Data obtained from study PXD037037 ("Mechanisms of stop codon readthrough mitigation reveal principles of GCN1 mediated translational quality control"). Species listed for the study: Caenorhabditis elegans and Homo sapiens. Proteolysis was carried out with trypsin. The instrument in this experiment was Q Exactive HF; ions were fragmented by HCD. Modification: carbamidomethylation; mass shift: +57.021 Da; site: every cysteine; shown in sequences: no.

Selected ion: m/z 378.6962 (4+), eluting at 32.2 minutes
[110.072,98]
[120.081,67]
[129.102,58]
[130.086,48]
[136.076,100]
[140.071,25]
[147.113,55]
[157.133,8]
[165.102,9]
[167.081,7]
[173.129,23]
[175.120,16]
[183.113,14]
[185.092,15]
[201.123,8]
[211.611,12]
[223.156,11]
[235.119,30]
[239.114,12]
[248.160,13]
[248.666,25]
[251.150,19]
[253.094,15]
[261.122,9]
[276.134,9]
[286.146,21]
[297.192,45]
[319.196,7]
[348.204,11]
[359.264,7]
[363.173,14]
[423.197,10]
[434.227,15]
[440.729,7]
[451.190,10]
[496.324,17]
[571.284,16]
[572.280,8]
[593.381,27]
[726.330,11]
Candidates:
#1 QTTHFQVVHDATK (prob. 90%)
Chemical formula: C66H102N20O21; Precursor error: +1.9 ppm; Bonds covered: 5 of 12; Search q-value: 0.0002; Source protein: Chromo domain-containing protein (cec-5, Q19973); Residues the ladder does not order: Q1-V8
Peak identities: 110.072 = immonium H, 120.081 = immonium F, 129.102 = y1-H2O, 130.086 = y1-NH3, 147.113 = y1, 239.114 = internal-TH, 248.160 = y2, 253.094 = internal-HD, 276.134 = internal-FQ, 286.146 = y5++, 319.196 = y3, 363.173 = b6-H2O++, 423.197 = internal-VHDA, 434.227 = y4, 440.729 = y8-NH3++, 451.190 = b4-NH3, 571.284 = y5